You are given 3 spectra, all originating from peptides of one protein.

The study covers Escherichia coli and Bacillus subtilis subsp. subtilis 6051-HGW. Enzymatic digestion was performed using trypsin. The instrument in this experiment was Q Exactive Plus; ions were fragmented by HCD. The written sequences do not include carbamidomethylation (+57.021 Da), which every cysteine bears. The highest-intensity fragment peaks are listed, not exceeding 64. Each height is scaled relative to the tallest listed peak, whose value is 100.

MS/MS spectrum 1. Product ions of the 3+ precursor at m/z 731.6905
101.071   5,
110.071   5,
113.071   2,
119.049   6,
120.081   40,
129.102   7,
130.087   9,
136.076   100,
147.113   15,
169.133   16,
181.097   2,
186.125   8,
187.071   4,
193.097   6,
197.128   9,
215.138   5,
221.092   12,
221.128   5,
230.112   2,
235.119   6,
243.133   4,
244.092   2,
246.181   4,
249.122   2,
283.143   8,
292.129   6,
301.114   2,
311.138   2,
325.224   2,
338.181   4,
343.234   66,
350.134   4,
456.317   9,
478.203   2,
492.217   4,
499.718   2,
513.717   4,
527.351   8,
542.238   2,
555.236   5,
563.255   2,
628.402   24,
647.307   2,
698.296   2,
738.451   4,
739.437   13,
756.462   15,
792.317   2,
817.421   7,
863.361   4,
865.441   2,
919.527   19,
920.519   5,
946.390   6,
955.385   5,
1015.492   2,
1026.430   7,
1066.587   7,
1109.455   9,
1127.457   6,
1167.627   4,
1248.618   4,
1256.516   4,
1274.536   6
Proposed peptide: YGENPHQEATFYQTALPVK, probability 0.99
Identified fragments:
imm. Y	136.076
y3	343.234
imm. F	120.081
y6	628.402
y8	919.527
internal-PV-CO	169.133
y7	756.462
y1	147.113
y7-NH3	739.437
b2	221.092
y4	456.317
internal-PV	197.128
y1-NH3	130.087
b10-H2O	1109.455
internal-FY-CO	283.143
y5	527.351
y1-H2O	129.102
y9	1066.587
b9	1026.430
b10	1127.457
a2	193.097
internal-YQ	292.129
internal-PH	235.119
b11	1274.536
b8	955.385
b10-H2O++	555.236
internal-TF-CO	221.128
imm. Q	101.071
imm. H	110.071
y2	246.181
b11-H2O	1256.516
b3	350.134
internal-PHQE	492.217
internal-GE	187.071
y7-H2O	738.451
y10	1167.627
b9++	513.717
internal-EN	244.092
internal-TF	249.122
internal-QT	230.112
y3-H2O	325.224
b8++	478.203
internal-GEN	301.114
y15++	865.441
b6	698.296
internal-PHQEA	563.255
y18++	1015.492
internal-FY	311.138

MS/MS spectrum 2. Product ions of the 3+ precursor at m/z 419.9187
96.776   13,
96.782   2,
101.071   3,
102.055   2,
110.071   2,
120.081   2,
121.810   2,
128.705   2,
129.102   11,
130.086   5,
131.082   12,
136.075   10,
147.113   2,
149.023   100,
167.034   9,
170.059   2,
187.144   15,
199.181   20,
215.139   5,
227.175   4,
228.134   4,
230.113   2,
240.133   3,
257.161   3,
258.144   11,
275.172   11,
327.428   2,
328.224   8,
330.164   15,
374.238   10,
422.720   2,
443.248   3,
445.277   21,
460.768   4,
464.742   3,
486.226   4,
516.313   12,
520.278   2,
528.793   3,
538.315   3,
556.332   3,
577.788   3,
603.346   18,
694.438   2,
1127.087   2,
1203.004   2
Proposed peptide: LLTLDVSAAVQK, probability 0.99
Identified fragments:
y4	445.277
a2	199.181
y6	603.346
internal-TLD	330.164
y5	516.313
y2	275.172
y2-NH3	258.144
y1-H2O	129.102
y3	374.238
b3	328.224
y1-NH3	130.086
b2	227.175
b5	556.332
y2-H2O	257.161
b5-H2O	538.315
imm. Q	101.071
internal-LTLD	443.248
y1	147.113
internal-SAA	230.113

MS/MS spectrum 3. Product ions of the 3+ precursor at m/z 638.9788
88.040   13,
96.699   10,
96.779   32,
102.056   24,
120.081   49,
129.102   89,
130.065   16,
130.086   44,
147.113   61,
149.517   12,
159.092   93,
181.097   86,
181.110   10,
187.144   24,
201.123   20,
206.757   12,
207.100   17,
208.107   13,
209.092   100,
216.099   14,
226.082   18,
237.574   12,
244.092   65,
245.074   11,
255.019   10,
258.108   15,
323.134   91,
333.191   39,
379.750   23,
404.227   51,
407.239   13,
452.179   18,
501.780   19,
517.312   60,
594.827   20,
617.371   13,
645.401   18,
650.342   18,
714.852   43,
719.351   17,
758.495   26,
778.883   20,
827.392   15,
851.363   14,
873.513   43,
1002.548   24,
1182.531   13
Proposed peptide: EPNEQEWEDLKLAWK, probability 0.99
Identified fragments:
b2-H2O	209.092
imm. W	159.092
b3-H2O	323.134
y1-H2O	129.102
internal-NE	244.092
y1	147.113
y4	517.312
y3	404.227
y1-NH3	130.086
y11-NH3++	714.852
y7	873.513
y2	333.191
y6	758.495
y8	1002.548
a1	102.056
y6++	379.750
y12-H2O++	778.883
y9++	594.827
y8++	501.780
y10-H2O++	650.342
y5	645.401
b4-H2O	452.179
internal-NE-H2O	226.082
internal-EQ	258.108
internal-NE-CO	216.099
imm. D	88.040
internal-ED	245.074

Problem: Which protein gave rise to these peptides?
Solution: Bifunctional purine biosynthesis protein PurH (purH, P12048, Bacillus subtilis).

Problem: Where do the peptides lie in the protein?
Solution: YGENPHQEATFYQTALPVK (215-233), LLTLDVSAAVQK (350-361), EPNEQEWEDLKLAWK (394-408).

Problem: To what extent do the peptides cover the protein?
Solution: In residues: 46 of 512, or 9%.